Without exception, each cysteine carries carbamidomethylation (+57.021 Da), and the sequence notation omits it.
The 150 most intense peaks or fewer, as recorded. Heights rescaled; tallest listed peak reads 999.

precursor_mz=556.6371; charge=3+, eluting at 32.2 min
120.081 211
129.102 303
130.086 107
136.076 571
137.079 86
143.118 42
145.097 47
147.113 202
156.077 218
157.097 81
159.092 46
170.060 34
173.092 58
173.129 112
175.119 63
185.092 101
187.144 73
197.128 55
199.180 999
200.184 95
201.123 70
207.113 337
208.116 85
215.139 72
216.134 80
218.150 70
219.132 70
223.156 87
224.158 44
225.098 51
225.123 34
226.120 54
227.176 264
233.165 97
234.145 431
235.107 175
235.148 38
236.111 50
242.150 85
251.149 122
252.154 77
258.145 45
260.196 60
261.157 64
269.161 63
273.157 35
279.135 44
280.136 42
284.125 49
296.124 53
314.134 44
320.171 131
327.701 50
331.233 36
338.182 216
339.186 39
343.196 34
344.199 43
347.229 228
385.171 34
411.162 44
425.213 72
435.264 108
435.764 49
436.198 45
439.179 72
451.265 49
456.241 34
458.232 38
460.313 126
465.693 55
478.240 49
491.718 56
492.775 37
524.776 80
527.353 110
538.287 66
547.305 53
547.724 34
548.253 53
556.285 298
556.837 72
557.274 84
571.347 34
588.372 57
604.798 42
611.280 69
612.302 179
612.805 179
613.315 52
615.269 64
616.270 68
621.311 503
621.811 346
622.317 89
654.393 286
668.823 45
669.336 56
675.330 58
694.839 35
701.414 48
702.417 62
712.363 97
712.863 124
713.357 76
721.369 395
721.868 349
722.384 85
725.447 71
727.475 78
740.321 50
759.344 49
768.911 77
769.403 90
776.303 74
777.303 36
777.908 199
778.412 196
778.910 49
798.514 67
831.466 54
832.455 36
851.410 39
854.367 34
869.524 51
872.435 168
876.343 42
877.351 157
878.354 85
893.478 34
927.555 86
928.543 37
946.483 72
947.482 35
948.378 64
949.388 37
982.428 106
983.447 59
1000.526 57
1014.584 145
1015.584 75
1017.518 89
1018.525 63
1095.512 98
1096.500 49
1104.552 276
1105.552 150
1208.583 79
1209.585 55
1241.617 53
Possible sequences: {"LLSIHSADENQIISK": 0.99}
Explained intensity: 51%
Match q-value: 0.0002
Organism: Psylliodes chrysocephalus
Measured neutral mass: 1666.889 Da
Matched peaks:
| m/z | ion |
|---|---|
| 147.113 | y1 |
| 234.145 | y2 |
| 347.229 | y3 |
| 460.313 | y4 |
| 588.372 | y5 |
| 702.417 | y6 |
| 946.483 | y8 |
| 1017.518 | y9 |
| 1104.552 | y10 |
| 1241.617 | y11 |
| 621.311 | y11 2+ |
| 721.369 | y13 2+ |
| 777.908 | y14 2+ |
| 227.176 | b2 |
| 1208.583 | b11 |
| 604.798 | b11 2+ |
| 129.102 | y1-H2O |
| 130.086 | y1-NH3 |
| 216.134 | y2-H2O |
| 571.347 | y5-NH3 |
| 343.196 | y6-NH3 2+ |
| 612.302 | y11-H2O 2+ |
| 669.336 | y12-NH3 2+ |
| 712.363 | y13-H2O 2+ |
| 768.911 | y14-H2O 2+ |
| 769.403 | y14-NH3 2+ |
| 199.180 | a2 |
| 173.129 | int LS-CO |
| 201.123 | int LS |
| 223.156 | int IH-CO |
| 225.098 | int HS |
| 242.150 | int QI |
| 251.149 | int IH |
| 320.171 | int SIH-H2O |
| 338.182 | int SIH |
| 411.162 | int HSAD |
| 425.213 | int SIHS |
| 451.265 | int LSIH |
| 200.184 | a2 isotope |
| 235.148 | y2 isotope |
| 339.186 | int SIH isotope |
| 612.805 | y11-H2O 2+ isotope |
| 621.811 | y11 2+ isotope |
| 622.317 | y11 2+ 2nd isotope |
| 712.863 | y13-H2O 2+ isotope |
| 721.868 | y13 2+ isotope |
| 778.412 | y14 2+ isotope |
| 778.910 | y14 2+ 2nd isotope |
| 947.482 | y8 isotope |
| 1018.525 | y9 isotope |
| 1105.552 | y10 isotope |
| 1209.585 | b11 isotope |

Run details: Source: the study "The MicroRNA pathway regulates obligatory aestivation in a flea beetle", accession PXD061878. The sample under study is from Psylliodes chrysocephalus. Experimental condition: material: whole body, adult females (pool of 4). Digestion protease: trypsin. Instrument = Q Exactive; fragmentation = HCD.